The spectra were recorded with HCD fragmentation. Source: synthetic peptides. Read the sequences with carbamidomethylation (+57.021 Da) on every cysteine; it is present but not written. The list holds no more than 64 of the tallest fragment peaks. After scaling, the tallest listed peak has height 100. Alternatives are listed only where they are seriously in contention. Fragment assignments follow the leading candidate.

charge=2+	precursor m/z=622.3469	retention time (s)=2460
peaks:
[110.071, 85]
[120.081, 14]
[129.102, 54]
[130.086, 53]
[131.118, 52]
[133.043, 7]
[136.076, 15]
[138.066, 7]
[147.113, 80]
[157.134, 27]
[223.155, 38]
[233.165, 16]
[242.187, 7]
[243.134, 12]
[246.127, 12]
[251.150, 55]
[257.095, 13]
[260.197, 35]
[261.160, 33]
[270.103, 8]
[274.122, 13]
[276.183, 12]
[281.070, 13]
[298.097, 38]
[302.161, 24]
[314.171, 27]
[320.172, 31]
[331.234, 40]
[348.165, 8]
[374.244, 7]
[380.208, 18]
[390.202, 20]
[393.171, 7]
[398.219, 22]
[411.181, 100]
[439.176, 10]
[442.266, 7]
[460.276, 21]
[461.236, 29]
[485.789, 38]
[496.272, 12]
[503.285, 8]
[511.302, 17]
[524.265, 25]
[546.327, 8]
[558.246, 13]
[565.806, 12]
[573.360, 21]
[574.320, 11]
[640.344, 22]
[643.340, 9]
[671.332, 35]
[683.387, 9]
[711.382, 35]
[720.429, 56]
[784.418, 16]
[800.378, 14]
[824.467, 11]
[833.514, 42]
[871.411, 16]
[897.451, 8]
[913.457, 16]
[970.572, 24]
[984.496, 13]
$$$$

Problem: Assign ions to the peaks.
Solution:
y1+ +K: 147.113
y2+ +L: 260.197
y3+ +A: 331.234
y4+ +E: 460.276
y5+ +L: 573.360
y6+ +F: 720.429
y7+ +L: 833.514
y8+ +H: 970.572
y8++: 485.789
y9++ +C: 565.806
b2+ +LC: 274.122
b3+ +H: 411.181
b4+ +L: 524.265
b5+ +F: 671.332
b6+ +L: 784.418
b7+ +E: 913.457
b8+ +A: 984.496
y1-H2O+: 129.102
y1-NH3+: 130.086
y2-H2O+: 242.187
y4-H2O+: 442.266
b3-H2O+: 393.171
a2+: 246.127
a4+: 496.272
a5+: 643.340
int(HL-CO): 223.155
int(LF-CO): 233.165
int(LE): 243.134
int(HL): 251.150
int(LF): 261.160
int(CH-CO): 270.103
int(CH): 298.097
int(LEA): 314.171
int(LFL): 374.244
int(FLE): 390.202
int(HLF): 398.219
int(FLEA): 461.236
int(LFLE): 503.285
int(HLFL): 511.302
int(CHLF): 558.246
imm. H: 110.071
imm. F: 120.081
imm. C(cam): 133.043

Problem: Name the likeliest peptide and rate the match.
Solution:
1. LCHLFLEALK, 99%

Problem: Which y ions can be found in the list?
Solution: y1, y2, y3, y4, y5, y6, y7, y8 and y9.

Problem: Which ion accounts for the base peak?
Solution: The identity of the m/z 411.181 peak is b3+: the first 3 residues (LCH), charge 1+.

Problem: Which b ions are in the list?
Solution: b2, b3, b4, b5, b6, b7 and b8.